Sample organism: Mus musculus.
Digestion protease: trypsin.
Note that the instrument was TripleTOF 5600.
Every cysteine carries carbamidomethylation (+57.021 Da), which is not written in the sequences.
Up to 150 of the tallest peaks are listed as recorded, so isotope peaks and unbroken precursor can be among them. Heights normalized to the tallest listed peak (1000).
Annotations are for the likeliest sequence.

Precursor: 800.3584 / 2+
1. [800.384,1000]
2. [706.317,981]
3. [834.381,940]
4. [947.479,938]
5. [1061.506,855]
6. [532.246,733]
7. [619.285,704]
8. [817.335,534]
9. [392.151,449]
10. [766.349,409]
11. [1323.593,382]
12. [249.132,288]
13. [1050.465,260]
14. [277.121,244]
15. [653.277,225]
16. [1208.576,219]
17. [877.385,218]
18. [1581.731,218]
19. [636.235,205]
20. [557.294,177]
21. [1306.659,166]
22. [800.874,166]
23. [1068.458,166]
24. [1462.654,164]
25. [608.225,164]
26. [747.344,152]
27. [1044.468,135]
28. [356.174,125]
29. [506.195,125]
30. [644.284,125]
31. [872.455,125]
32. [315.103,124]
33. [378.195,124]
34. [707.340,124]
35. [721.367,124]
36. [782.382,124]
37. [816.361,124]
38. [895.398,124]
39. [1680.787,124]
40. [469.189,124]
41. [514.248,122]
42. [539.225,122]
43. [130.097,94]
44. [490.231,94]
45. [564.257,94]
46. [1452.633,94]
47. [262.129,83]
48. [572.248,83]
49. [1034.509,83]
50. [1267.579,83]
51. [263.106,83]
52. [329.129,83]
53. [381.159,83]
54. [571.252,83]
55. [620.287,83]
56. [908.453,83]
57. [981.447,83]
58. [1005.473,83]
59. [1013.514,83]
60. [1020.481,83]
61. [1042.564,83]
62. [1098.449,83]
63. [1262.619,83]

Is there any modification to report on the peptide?
The answer is no.

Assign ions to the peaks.
- y5, 532.25
- y6 +S, 619.29
- y7 +S, 706.32
- y8 +Q, 834.38
- y9 +L, 947.48
- y10 +N, 1061.51
- y11 +F, 1208.58
- y12 +D, 1323.59
- y13 +E, 1452.63
- b2 +FE, 277.12
- b3 +D, 392.15
- b4 +F, 539.23
- b6 +NL, 766.35
- b8 +QS, 981.45
- b9 +S, 1068.46
- y8-H2O, 816.36
- y8-NH3, 817.34
- y10-NH3, 1044.47
- b5-NH3, 636.24
- b7-NH3, 877.39
- b9-H2O, 1050.47
- internal DFNL, 490.23
- y6 iso1, 620.29

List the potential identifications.
FEDFNLQSSPGCAK [near certain]

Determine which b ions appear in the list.
b2, b3, b4, b6, b8 and b9.

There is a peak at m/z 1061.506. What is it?
m/z 1061.506: y10, the last 10 residues (NLQSSPGCAK), charge 1+.